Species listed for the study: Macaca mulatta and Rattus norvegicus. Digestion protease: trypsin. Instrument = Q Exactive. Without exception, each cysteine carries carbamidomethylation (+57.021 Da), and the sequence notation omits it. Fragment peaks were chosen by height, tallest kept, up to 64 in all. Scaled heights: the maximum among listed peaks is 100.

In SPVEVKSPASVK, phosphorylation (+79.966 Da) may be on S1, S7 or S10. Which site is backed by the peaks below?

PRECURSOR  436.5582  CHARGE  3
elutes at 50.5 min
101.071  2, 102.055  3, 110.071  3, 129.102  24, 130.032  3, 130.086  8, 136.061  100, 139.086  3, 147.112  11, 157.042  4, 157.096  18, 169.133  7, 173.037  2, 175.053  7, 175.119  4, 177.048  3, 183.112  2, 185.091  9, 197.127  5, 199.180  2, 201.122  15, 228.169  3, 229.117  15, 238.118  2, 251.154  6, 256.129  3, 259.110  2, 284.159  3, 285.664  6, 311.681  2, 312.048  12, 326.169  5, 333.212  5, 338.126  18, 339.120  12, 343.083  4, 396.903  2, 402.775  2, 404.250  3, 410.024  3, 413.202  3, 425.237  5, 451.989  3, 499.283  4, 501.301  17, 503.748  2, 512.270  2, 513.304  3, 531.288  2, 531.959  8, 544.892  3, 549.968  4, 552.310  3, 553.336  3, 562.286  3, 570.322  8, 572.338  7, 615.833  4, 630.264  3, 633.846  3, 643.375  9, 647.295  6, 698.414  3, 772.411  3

Result: site S7, SPVEVKS(+79.97)PASVK. S7 fits y5++ at 251.154, y3 at 333.212 and y5 at 501.301; the alternative, S10, fails to. The evidence from b2 at 185.091, b4 at 413.202 and y10++ at 562.286 fits S7 and not S1.

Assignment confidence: 99%
Labelled peaks:
imm. E: 102.06
y1-H2O: 129.10
y1-NH3: 130.09
y1: 147.11
a2: 157.10
b2: 185.09
y2-H2O: 228.17
int PAS-H2O: 238.12
y5++: 251.15
int PAS: 256.13
b3: 284.16
y6-H3PO4++: 285.66
b6-H2O++: 311.68
int PVE: 326.17
y3: 333.21
y4: 404.25
b4: 413.20
int PVEV: 425.24
y5: 501.30
y9-H2O++: 503.75
b5: 512.27
y10-H3PO4++: 513.30
int PVEVK: 553.34
y10++: 562.29
y6-H3PO4: 570.32
y7-H3PO4: 698.41